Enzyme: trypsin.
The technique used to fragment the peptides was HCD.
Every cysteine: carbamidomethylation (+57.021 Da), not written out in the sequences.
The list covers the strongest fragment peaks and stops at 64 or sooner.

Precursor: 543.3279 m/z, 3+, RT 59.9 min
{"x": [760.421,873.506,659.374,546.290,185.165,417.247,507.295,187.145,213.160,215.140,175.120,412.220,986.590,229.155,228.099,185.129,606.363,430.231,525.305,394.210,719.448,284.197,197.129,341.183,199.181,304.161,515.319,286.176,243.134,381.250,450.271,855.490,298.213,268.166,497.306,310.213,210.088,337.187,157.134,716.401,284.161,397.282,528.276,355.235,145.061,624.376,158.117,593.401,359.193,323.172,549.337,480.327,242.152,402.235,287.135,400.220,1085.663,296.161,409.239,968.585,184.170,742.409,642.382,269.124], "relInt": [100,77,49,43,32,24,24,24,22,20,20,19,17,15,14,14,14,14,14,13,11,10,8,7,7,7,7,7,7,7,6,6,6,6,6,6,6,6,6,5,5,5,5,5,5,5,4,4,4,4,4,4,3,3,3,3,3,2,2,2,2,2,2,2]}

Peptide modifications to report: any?
No modifications to list.

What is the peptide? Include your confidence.
GSTLALVIITLELER (confidence 0.99)

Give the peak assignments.
b2+	145.061
int. LA-CO	157.134
y1+	175.120
int. LA	185.129
int. LV-CO	185.165
int. TL-CO	187.145
int. TL-H2O	197.129
int. LV	213.160
int. TL	215.140
b3-H2O+	228.099
int. LE	243.134
int. TLA-H2O	268.166
int. ALV	284.197
int. TLA	286.176
y2-NH3+	287.135
int. LAL	298.213
y2+	304.161
b4-H2O+	341.183
b4+	359.193
int. LALV	397.282
y3-NH3+	400.220
a5+	402.235
b5-H2O+	412.220
y3+	417.247
b5+	430.231
b6-H2O+	525.305
y4-H2O+	528.276
y4+	546.290
b7-H2O+	624.376
b7+	642.382
y5+	659.374
y6-H2O+	742.409
y6+	760.421
y7-H2O+	855.490
y7+	873.506
y8-H2O+	968.585
y8+	986.590
y9+	1085.663

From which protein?
Cyclin-I2 (CCNI2, Q6ZMN8), residues 304 to 318.

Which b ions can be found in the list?
b2, b4, b5 and b7.

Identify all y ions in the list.
y1, y2, y3, y4, y5, y6, y7, y8 and y9.